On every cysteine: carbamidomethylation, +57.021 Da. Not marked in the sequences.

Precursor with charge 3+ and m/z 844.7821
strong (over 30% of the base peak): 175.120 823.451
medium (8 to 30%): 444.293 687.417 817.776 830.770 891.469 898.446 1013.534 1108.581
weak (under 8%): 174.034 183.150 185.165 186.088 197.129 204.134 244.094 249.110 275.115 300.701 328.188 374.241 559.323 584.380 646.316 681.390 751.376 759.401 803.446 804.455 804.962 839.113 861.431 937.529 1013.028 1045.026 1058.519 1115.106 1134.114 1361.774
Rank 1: RM[Oxidation]PTFFETFPVLLLDKDGIVR plus a sodium ion in place of a proton (+21.982 Da), site not determined (0.35)
Labelled peaks: 175.120 y1 | 444.293 y4 | 559.323 y5 | 687.417 y6 | 1115.106 y19++ | 1045.026 b17++ | 823.451 precursor-CH4SO+++ | 839.113 precursor-NH3+++

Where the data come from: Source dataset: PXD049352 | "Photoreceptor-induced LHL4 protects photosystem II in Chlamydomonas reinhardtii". Species sampled: Chlamydomonas reinhardtii. Protein digestion was performed with trypsin. The spectra were recorded on Orbitrap Exploris 480.